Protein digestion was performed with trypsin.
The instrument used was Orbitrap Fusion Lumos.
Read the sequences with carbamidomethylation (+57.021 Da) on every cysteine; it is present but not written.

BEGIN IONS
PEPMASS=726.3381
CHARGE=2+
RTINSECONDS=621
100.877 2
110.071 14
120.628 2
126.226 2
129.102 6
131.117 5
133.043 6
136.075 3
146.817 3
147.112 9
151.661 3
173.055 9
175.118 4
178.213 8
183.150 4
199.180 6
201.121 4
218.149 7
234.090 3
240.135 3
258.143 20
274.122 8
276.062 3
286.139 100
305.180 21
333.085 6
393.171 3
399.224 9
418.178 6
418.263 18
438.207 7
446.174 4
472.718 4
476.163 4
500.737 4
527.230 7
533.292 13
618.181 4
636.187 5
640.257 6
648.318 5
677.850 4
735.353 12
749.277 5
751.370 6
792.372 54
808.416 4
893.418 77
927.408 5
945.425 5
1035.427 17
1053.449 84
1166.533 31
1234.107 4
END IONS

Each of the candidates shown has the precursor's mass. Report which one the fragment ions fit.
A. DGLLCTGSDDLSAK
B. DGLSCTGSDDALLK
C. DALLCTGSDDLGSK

Answer: A

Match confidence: 99%
Peak assignments: y1 at 147.11, y2 at 218.15, y3 at 305.18, y4 at 418.26, y5 at 533.29, y6 at 648.32, y7 at 735.35, y8 at 792.37, y9 at 893.42, y10 at 1053.45, y10^2 at 527.23, y11 at 1166.53, b2 at 173.06, b3 at 286.14, b4 at 399.22, y1-H2O at 129.10, y2-NH3 at 201.12, y9-H2O^2 at 438.21, a3 at 258.14, LC internal at 274.12, Imm-C(cam) at 133.04